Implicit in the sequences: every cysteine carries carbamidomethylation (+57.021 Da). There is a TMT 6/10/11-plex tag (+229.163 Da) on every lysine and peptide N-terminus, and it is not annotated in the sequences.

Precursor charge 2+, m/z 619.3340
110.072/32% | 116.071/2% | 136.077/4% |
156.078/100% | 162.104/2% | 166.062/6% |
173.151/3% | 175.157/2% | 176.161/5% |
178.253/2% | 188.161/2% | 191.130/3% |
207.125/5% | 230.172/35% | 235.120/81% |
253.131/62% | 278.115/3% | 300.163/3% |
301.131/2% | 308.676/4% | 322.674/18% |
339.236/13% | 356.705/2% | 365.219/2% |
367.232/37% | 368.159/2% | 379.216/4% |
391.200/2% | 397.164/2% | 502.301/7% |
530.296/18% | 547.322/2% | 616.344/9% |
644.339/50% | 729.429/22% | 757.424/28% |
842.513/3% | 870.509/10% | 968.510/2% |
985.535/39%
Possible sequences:
* HYNLIDPH [0.99]
Mods: only the fixed ones | Theoretical neutral mass: 1236.6454 Da | Cleavages seen: 7 of 7 | Species: Desulfitobacterium hafniense | Precursor neutral mass: 1236.653 Da | Cleavage: one end was not made by the enzyme | Residues the ladder does not order: none
Fragment matches: 110.072 (imm(H)), 136.077 (imm(Y)), 156.078 (y1), 230.172 (cleaved tag), 235.120 (y2-H2O), 253.131 (y2), 278.115 (internal YN), 339.236 (a1), 367.232 (b1), 368.159 (y3), 379.216 (b4^2), 391.200 (internal YNL), 502.301 (a2), 530.296 (b2), 616.344 (a3), 644.339 (b3), 729.429 (a4), 757.424 (b4), 842.513 (a5), 870.509 (b5), 968.510 (b6-NH3), 985.535 (b6)

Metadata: Sample organism: Desulfitobacterium hafniense DCB-2. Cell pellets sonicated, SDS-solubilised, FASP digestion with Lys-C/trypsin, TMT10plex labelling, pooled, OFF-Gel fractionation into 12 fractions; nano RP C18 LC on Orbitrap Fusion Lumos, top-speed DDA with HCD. Recorded for this sample: strain: DCB-2; material: cells; extract: OFF-Gel peptide fraction; fraction: 08. Protein cleavage by trypsin. Instrument: Orbitrap Fusion Lumos; fragmentation: HCD.